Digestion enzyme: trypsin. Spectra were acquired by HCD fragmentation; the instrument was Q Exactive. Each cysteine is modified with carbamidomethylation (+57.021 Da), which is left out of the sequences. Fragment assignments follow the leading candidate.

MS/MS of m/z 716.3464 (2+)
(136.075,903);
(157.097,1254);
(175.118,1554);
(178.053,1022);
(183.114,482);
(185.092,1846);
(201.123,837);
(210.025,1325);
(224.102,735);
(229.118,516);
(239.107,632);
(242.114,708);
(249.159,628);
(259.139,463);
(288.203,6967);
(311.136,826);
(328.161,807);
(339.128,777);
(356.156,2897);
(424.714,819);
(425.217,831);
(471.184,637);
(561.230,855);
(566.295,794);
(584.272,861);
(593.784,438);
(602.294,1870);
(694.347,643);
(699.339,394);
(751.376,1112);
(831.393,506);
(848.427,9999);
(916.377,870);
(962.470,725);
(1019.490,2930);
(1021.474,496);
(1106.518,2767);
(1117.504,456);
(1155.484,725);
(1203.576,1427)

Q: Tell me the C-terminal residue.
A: R = arginine.

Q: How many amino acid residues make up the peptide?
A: It contains 13 residues.

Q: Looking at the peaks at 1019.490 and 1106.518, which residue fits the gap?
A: The spacing of 87.028 matches serine (S), whose residue mass is 87.032.

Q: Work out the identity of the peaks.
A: [(175.118, "y1 +R"), (288.203, "y2 +I"), (566.295, "y4 +YD"), (694.347, "y5 +Q"), (751.376, "y6 +G"), (848.427, "y7 +P"), (424.714, "y7²⁺"), (962.470, "y8 +N"), (1019.490, "y9 +G"), (1106.518, "y10 +S"), (1203.576, "y11 +P"), (602.294, "y11²⁺"), (229.118, "b2 +ID"), (584.272, "b6"), (831.393, "y7-NH3"), (593.784, "y11-NH3²⁺"), (201.123, "a2"), (157.097, "int. PS-CO"), (185.092, "int. PS"), (224.102, "int. PSG-H2O"), (242.114, "int. PSG"), (356.156, "int. PSGN"), (561.230, "int. PGQYD"), (136.075, "Y immonium"), (425.217, "y7²⁺ iso1")]

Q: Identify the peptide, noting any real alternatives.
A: IDPSGNPGQYDIR
Est. probability: 0.99

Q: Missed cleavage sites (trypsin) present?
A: No.